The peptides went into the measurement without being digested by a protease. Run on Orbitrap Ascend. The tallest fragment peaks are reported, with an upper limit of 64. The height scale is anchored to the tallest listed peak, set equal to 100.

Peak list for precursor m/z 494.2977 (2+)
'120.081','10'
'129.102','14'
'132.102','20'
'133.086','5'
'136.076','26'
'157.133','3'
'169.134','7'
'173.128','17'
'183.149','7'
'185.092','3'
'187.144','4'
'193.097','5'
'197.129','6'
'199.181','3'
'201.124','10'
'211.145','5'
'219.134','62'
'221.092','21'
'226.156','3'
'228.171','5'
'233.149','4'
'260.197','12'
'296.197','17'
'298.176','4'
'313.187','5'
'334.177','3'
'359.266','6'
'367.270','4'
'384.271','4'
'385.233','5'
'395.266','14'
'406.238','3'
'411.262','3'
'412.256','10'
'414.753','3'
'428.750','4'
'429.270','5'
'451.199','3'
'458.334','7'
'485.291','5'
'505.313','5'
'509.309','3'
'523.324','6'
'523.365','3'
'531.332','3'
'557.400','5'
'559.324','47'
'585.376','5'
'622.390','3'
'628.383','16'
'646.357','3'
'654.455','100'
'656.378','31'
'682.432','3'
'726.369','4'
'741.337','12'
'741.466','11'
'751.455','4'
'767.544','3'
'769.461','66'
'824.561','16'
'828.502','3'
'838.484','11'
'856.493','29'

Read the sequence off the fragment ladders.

The precursor sits at m/z 494.2977 with charge 2+, so the neutral mass is 986.581 Da.

y ions: C-terminus first, starting mass water plus a proton (19.018):
y1 132.102: +113.084 = L/I
y2 219.134: +87.032 = S
y4 429.270: +210.136 = a mass that would fit L/I + P
How far from the last y ion to MH+? 558.32 = a gap that this step does not resolve

b-ion series, N-terminus onward, starting at 1.007 (a proton):
b2 185.092: +184.085 = a mass that would fit P + S
b3 313.187: +128.095 = K
b4 412.256: +99.069 = V
b5 559.324: +147.068 = F
b6 656.378: +97.054 = P
b7 769.461: +113.083 = L/I
b8 856.493: +87.032 = S
Subtract the last b ion from the whole peptide (MH+, less water): 113.08 = L/I

What the steps support is (184.085 Da)KVFPLSL; they leave the rest open. Read L as L or I.

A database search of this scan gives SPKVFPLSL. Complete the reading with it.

Gap 184.085 -> SP (184.085)
Calculated mass 986.580 Da; observed 986.581 Da.

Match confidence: very high, 99%
Peak annotations:
769.461	b7
219.134	y2
559.324	b5
656.378	b6
856.493	b8
132.102	y1
628.383	a6
741.466	a7
838.484	b8-18
201.124	y2-18
120.081	immonium F
412.256	b4
183.149	int(PL-28)
485.291	p-18(2+)
313.187	b3
228.171	int(KV)
429.270	y4
211.145	int(PL)
385.233	b7(2+)
298.176	int(PLS)
751.455	b7-18
428.750	b8(2+)
411.262	y4-18
226.156	int(PK)
828.502	a8
531.332	a5
185.092	b2
682.432	int(PKVFPL)
Probably mixed in: YGLPVVVKL [z=2] - b2 221.092, y2 260.197, b3 334.177, y3 359.266, y4 458.334, y5 557.400, y6 654.455, y7 767.544, y8 824.561